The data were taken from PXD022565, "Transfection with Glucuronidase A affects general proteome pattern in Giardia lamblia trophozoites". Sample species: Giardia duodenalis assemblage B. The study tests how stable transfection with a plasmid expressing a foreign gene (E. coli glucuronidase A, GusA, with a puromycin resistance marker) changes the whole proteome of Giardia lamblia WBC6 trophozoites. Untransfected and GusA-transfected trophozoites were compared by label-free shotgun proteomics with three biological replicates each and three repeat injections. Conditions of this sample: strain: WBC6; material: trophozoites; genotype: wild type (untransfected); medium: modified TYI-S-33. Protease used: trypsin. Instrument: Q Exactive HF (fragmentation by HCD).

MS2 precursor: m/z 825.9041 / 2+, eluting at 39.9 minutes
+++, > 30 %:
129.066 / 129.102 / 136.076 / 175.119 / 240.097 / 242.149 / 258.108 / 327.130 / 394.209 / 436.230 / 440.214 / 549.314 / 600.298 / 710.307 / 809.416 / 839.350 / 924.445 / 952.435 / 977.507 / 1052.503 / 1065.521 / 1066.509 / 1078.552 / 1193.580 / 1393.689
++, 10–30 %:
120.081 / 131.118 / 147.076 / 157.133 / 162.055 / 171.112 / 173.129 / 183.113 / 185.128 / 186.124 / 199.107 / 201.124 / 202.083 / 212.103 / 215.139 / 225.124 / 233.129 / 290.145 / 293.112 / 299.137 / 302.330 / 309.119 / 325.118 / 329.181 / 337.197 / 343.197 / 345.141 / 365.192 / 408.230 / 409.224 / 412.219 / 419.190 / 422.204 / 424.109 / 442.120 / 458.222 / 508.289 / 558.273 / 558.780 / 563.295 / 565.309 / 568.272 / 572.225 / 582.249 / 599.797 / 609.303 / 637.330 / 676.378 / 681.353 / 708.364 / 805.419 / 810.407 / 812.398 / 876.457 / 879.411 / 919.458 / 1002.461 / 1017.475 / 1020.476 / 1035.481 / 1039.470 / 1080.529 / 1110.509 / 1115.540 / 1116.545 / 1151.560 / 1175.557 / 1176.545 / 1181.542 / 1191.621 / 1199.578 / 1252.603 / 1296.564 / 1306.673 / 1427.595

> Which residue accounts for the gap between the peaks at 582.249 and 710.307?
Observed 128.058, residue mass 128.059, matched to glutamine (Q).

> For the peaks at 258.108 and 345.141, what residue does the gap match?
Taking the difference yields 87.033, in agreement with serine (S), residue mass 87.032.

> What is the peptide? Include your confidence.
EQSIQLLEQYERD
Assignment confidence: very high, 99%

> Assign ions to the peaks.
- 290.15: y2+
- 419.19: y3+
- 582.25: y4+
- 710.31: y5+
- 839.35: y6+
- 952.44: y7+
- 1065.52: y8+
- 1193.58: y9+
- 1306.67: y10+
- 1393.69: y11+
- 258.11: b2+
- 345.14: b3+
- 458.22: b4+
- 1175.56: y9-H2O+
- 1176.55: y9-NH3+
- 240.10: b2-H2O+
- 327.13: b3-H2O+
- 440.21: b4-H2O+
- 568.27: b5-H2O+
- 681.35: b6-H2O+
- 329.18: int. QSI
- 136.08: Y immonium

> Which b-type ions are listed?
b2, b3 and b4.

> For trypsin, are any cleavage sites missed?
Missed after R12; count 1.

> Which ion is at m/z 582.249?
The m/z 582.249 peak is y4+, meaning the last 4 residues (YERD), charge 1+.